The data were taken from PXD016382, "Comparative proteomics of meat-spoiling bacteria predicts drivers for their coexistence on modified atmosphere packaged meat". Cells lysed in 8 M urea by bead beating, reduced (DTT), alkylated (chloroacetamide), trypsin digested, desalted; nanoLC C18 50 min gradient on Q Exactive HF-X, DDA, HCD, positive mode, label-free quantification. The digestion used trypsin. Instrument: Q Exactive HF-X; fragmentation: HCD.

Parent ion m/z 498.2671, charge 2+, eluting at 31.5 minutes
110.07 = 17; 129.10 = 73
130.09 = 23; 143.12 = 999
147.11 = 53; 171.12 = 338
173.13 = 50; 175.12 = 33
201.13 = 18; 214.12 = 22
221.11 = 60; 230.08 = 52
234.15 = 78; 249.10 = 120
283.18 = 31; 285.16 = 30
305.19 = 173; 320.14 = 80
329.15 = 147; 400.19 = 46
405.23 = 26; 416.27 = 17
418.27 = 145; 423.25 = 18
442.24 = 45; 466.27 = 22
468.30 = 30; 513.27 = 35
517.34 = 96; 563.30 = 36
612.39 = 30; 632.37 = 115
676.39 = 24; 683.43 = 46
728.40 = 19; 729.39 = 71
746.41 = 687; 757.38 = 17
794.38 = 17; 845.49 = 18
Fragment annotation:
ion	m/z
y1 +R	175.12
y3 +QI	416.27
y4 +M(ox)	563.30
y5 +I	676.39
b2 +(pyro)-QH	249.10
b3 +A	320.14
y5-CH4SO	612.39
y6-CH4SO	683.43
a2	221.11
p-CH4SO 2+	466.27
imm H	110.07
Candidate: (pyro)-QHAIM(ox)QIR
Conf.: 0.90
Modifications: cyclisation to pyroglutamate on the N-terminus and oxidation on M5
Formula: C42H70N14O12S
Theoretical neutral mass: 994.5018 Da
Precursor error: +17.9 ppm
Bonds covered: 5 of 7
Precursor neutral mass: 994.520 Da
Order not fixed by the main ion series: Q1-H2, Q6-I7